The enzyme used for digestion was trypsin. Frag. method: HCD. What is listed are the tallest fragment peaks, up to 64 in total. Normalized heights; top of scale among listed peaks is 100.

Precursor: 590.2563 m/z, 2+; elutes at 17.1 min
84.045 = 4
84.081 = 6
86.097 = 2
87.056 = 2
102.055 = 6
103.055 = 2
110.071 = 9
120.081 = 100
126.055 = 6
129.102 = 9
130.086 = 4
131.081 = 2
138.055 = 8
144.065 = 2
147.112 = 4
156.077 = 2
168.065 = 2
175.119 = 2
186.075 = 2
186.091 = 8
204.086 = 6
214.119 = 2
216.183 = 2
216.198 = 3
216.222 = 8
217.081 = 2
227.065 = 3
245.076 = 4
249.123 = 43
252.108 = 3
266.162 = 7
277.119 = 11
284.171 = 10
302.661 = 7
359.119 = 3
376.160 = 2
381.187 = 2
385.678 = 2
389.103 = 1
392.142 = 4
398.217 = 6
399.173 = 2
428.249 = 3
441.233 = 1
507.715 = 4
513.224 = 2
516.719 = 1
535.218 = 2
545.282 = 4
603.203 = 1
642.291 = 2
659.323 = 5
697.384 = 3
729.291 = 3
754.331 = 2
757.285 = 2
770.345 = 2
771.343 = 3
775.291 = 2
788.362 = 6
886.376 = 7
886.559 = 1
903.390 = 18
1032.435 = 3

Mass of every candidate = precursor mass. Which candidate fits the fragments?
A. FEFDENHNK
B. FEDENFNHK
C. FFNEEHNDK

The answer is B. The matched b and y ions number 6 for A, 11 for B and 4 for C.

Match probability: 0.99
Marked peaks: immonium F 120.081, a2+ 249.123, y7+ 903.390, b2+ 277.119, y2+ 284.171, y1-H2O+ 129.102, immonium H 110.071, y2-H2O+ 266.162, y7-NH3+ 886.376, immonium E 102.055, immonium K-NH3 84.081, y3+ 398.217, y6+ 788.362, y5+ 659.323, y4+ 545.282, b3+ 392.142, immonium E-H2O 84.045, internal-ED 245.076, y1-NH3+ 130.086, y8-H2O++ 507.715, y1+ 147.112, internal-NH 252.108, y8+ 1032.435, internal-DEN 359.119, internal-ED-H2O 227.065, y6-NH3+ 771.343, internal-ED-CO 217.081, y5-NH3+ 642.291, y3-NH3+ 381.187, immonium N 87.056, internal-NFN 376.160, y6-H2O+ 770.345, y6-H2O++ 385.678, y8++ 516.719